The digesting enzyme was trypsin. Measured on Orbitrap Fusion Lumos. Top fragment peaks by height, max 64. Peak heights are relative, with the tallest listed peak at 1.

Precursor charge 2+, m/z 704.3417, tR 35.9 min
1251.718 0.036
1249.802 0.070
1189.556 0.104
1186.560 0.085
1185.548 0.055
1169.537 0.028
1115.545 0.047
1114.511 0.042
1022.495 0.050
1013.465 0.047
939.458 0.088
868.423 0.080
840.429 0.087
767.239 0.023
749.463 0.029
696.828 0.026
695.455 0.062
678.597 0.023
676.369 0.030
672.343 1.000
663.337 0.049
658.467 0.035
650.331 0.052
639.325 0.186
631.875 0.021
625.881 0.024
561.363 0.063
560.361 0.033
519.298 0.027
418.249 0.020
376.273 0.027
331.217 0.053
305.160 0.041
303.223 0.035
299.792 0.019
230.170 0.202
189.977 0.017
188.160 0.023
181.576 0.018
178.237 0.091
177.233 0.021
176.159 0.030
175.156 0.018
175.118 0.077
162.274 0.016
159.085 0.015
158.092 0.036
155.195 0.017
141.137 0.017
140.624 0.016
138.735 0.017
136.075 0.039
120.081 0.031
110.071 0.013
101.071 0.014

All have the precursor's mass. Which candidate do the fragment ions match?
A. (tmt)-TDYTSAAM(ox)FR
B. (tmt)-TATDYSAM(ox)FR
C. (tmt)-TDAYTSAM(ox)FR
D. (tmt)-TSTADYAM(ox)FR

The answer is (tmt)-TSTADYAM(ox)FR, option D.

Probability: 99%
Peak annotations: 120.081 -> imm. F, 136.075 -> imm. Y, 158.092 -> y1-NH3, 175.118 -> y1, 230.170 -> cleaved tag, 303.223 -> a1, 305.160 -> y2-NH3, 331.217 -> b1, 418.249 -> b2, 519.298 -> b3, 639.325 -> y5-CH4SO, 672.343 -> prec-CH4SO++, 840.429 -> a6, 868.423 -> b6, 939.458 -> b7, 1013.465 -> y9-CH4SO, 1022.495 -> b8-CH4SO